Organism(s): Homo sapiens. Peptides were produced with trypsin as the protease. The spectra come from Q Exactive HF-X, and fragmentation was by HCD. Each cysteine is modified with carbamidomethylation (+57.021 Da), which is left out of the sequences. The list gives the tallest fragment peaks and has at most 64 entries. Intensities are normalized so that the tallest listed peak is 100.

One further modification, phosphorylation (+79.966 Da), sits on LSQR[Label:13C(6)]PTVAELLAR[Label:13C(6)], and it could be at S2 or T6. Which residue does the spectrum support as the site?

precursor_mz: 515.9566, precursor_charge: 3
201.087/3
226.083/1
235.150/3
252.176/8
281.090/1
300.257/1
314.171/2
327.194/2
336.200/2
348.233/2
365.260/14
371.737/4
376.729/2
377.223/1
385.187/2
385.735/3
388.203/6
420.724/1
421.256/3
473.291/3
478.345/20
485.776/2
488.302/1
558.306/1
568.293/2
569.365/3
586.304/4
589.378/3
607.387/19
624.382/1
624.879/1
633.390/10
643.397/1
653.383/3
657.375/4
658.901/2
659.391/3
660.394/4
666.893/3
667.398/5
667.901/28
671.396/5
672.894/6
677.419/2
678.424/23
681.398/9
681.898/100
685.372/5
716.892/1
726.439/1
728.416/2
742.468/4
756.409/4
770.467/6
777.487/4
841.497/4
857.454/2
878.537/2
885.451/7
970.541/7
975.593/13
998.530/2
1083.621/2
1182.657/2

The site that agrees with y10++ at 569.365, y11++ at 633.390 and y9 at 975.593 is S2 and not T6. The modification is on S2: LS[Phospho]QR[Label:13C(6)]PTVAELLAR[Label:13C(6)].

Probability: 0.99
Explained peaks: 201.087 = internal AE | 235.150 = y2-NH3 | 252.176 = y2 | 281.090 = b2 | 314.171 = internal AEL | 336.200 = b6-H3PO4++ | 348.233 = y3-NH3 | 365.260 = y3 | 385.187 = b6++ | 385.735 = b7-H3PO4++ | 421.256 = b8-H3PO4++ | 473.291 = b4-H3PO4 | 478.345 = y4 | 485.776 = b9-H3PO4++ | 488.302 = y9++ | 569.365 = y10++ | 589.378 = y5-H2O | 607.387 = y5 | 624.382 = y11-H2O++ | 624.879 = y11-NH3++ | 633.390 = y11++ | 667.901 = y12-H3PO4++ | 671.396 = b6-H3PO4 | 678.424 = y6 | 716.892 = y12++ | 770.467 = b7-H3PO4 | 777.487 = y7 | 841.497 = b8-H3PO4 | 878.537 = y8 | 970.541 = b9-H3PO4 | 975.593 = y9 | 1083.621 = b10-H3PO4